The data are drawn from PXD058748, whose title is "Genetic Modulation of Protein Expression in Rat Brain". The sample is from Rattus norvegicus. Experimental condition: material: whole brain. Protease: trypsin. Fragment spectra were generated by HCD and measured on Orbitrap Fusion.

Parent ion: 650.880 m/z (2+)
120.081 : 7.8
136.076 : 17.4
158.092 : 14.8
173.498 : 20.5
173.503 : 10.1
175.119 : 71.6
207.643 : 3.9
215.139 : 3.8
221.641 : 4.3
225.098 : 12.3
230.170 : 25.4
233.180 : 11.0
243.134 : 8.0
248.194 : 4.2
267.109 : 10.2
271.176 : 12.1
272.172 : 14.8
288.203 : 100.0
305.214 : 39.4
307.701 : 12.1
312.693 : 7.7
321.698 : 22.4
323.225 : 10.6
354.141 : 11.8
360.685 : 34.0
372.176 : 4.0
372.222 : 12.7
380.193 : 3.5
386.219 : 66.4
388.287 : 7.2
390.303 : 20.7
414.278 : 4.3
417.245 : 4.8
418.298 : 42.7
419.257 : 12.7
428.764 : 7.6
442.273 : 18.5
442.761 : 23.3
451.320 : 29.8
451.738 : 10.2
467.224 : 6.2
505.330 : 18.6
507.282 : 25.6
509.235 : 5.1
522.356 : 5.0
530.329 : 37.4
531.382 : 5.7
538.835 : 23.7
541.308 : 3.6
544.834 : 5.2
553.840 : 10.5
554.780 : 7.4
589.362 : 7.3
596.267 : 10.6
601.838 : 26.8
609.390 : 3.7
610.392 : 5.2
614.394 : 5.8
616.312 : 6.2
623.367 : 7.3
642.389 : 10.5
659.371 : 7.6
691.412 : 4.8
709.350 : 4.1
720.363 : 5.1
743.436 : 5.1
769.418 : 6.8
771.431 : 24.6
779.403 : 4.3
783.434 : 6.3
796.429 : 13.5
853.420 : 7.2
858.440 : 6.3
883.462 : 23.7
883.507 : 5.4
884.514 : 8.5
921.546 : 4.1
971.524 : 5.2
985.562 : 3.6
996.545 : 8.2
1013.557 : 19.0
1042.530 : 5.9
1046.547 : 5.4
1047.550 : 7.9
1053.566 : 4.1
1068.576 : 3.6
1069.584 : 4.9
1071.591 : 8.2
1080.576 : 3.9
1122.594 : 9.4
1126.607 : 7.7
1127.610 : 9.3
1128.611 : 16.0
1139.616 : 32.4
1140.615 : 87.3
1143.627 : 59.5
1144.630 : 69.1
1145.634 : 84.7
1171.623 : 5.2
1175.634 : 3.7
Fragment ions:
  175.119 y1 +R
  288.203 y2 +L
  417.245 y3 +E
  530.329 y4 +L
  659.371 y5 +E
  796.429 y6 +H
  883.462 y7 +S
  418.298 b1 +(tmtpro)-L
  505.330 b2 +S
  642.389 b3 +H
  771.431 b4 +E
  386.219 b4 2+
  884.514 b5 +L
  442.761 b5 2+
  1013.557 b6 +E
  507.282 b6 2+
  158.092 y1-NH3
  271.176 y2-NH3
  779.403 y6-NH3
  390.303 a1
  614.394 a3
  743.436 a4
  985.562 a6
  354.141 int. SHE
  372.176 int. ELE
  380.193 int. HEL
  467.224 int. SHEL
  509.235 int. HELE
  305.214 tag ion
Best hit: (tmtpro)-LSHELELR
Assignment confidence: secure
Close rivals: none close
PTMs: a TMTpro tag on the N-terminus | Elemental formula: C51[13C]7H98N14[15N]2O17 | Intensity explained: 40% | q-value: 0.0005 | Source protein: Spectrin beta chain, non-erythrocytic 2 (Sptbn2, Q9QWN8) | Protein positions: 1573-1580 | Protein's organism: Rattus norvegicus